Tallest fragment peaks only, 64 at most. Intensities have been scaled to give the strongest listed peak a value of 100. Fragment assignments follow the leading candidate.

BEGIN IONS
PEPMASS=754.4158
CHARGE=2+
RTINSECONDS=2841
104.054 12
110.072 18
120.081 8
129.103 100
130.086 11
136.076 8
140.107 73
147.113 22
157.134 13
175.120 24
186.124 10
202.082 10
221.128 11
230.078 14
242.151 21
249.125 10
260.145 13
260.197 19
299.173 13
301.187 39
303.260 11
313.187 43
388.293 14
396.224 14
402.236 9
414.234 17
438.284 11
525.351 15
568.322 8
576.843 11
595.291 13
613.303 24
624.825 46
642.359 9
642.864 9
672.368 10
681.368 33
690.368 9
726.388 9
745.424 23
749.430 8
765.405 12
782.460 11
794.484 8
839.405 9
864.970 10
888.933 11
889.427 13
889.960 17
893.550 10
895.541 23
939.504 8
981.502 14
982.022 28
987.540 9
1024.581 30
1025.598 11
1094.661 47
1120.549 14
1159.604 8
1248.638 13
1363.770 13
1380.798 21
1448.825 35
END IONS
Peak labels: y(1) = 147.113; y(2) = 260.197; y(3) = 388.293; y(4) = 525.351; y(6) = 782.460; y(7) = 895.541; y(8) = 1024.581; y(9)^2 = 576.843; y(10)^2 = 642.359; b(5) = 613.303; b(6) = 726.388; b(9) = 1120.549; b(10) = 1248.638; b(10)^2 = 624.825; b(11)^2 = 681.368; y(1)-18 = 129.103; y(1)-17 = 130.086; b(5)-18 = 595.291; b(11)-18^2 = 672.368; imm(M) = 104.054; imm(H) = 110.072; y(10)^2 iso1 = 642.864
Proposed sequence: [Gln->pyro-Glu]-QIMKEIQEHKIK
Estimated confidence: 99%
Backbone bonds with an ion: 9 of 11; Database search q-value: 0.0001; Source protein: Septin-7 (SEPTIN7, Q16181); Measured neutral mass: 1506.817 Da; Order not fixed by the main ion series: Q1-I2, Q7-E8

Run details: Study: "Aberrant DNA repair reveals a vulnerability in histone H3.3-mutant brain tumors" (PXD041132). Source species: Homo sapiens. Experimental condition: strain: U2OS; material: cells (histone gel bands from total extract). Digested with trypsin. Data were collected with HCD fragmentation on Q Exactive HF.